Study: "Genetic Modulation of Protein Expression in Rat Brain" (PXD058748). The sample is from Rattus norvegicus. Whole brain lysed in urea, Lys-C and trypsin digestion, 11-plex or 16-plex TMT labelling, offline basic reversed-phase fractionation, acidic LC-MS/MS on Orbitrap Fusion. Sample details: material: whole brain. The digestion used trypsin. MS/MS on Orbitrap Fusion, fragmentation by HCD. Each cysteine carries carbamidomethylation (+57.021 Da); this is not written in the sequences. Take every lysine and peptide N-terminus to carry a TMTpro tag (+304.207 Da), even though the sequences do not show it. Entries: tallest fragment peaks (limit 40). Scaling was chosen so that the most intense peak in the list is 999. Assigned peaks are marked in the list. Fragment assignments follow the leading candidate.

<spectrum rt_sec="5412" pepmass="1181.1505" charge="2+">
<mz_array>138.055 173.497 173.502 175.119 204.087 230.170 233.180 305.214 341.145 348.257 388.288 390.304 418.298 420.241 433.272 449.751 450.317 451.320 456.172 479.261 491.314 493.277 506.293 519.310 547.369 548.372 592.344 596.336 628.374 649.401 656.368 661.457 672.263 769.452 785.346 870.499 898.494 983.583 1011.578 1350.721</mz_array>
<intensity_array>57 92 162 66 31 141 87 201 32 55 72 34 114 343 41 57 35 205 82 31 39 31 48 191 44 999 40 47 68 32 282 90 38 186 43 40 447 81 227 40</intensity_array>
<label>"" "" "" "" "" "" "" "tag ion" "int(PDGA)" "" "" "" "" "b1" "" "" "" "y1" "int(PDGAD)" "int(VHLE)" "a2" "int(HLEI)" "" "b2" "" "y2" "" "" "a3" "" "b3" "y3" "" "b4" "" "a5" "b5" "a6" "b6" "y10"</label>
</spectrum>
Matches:
#1 DVHLEIPDGADSFIPK (99%)
Mods: only the fixed ones
Molecular formula: C95[13C]14H171N21[15N]4O32
Calculated monoisotopic mass: 2360.2873 Da
Mass error: -0.4 ppm
Bond coverage: 9 of 15
Protein: RAB11-binding protein RELCH (Relch, A0A8I5ZRA1)
Protein positions: 437-452
Organism: Rattus norvegicus
Stretches of unproven order: P7-F13